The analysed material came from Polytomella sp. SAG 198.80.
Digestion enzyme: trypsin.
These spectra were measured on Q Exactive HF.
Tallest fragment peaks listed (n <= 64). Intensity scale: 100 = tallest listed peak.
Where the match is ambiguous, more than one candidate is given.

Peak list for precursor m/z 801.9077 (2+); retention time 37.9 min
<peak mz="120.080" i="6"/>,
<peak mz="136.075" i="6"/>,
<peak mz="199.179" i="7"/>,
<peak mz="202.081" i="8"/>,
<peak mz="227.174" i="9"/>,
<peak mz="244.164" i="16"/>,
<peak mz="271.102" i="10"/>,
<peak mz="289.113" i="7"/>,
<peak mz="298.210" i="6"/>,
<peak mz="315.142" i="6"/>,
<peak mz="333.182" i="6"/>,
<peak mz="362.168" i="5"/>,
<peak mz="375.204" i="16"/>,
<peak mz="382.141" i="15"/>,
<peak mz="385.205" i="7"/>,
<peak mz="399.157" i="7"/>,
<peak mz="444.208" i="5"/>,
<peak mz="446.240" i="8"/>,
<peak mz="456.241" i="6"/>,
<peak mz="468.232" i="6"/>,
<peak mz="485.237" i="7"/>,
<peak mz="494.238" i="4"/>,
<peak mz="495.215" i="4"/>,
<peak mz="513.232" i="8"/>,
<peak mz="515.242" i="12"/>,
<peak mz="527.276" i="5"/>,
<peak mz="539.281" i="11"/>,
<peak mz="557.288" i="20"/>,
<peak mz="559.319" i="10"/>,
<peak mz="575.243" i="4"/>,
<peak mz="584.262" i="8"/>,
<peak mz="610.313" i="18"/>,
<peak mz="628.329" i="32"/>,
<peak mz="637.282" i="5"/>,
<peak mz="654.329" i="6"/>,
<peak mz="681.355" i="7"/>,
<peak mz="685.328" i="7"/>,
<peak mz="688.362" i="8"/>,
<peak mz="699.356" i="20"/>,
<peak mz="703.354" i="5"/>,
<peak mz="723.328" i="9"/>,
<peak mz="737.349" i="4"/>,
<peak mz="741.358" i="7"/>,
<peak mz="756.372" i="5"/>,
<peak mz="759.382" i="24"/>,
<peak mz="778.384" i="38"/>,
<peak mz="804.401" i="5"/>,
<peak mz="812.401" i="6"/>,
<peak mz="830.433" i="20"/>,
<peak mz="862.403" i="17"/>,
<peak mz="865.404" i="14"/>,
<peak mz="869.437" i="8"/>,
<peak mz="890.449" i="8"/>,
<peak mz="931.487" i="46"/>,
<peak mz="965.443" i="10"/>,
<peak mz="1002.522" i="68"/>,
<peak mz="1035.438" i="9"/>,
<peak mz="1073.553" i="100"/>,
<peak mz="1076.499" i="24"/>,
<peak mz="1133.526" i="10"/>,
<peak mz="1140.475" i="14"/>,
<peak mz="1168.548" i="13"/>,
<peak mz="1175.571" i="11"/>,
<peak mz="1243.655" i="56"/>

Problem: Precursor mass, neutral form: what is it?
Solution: (m/z − 1.00728) × 2 = 1601.801 Da.

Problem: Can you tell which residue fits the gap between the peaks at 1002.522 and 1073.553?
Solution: The spacing comes out at 71.031. That corresponds to alanine (A), residue mass 71.037.

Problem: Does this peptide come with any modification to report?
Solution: No, nothing to report.

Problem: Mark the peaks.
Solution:
y(2) +PK 244.164
y(3) +M 375.204
y(4) +A 446.240
y(5) +L 559.319
y(6) +E 688.362
y(8) +AA 830.433
y(9) +T 931.487
y(10) +A 1002.522
y(11) +A 1073.553
y(13) +GL 1243.655
b(2) +SN 202.081
b(3) +S 289.113
b(3)-H2O 271.102
b(5)-H2O 399.157
b(6)-NH3 513.232
b(7)-NH3 584.262
b(8)-H2O 654.329
int. AAEL 385.205

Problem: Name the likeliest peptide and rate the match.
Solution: SNSAGLAATAAELAMPK
How sure: secure

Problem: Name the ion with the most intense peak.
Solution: You are looking at y(11) at m/z 1073.553, which corresponds to the last 11 residues (AATAAELAMPK), charge 1+.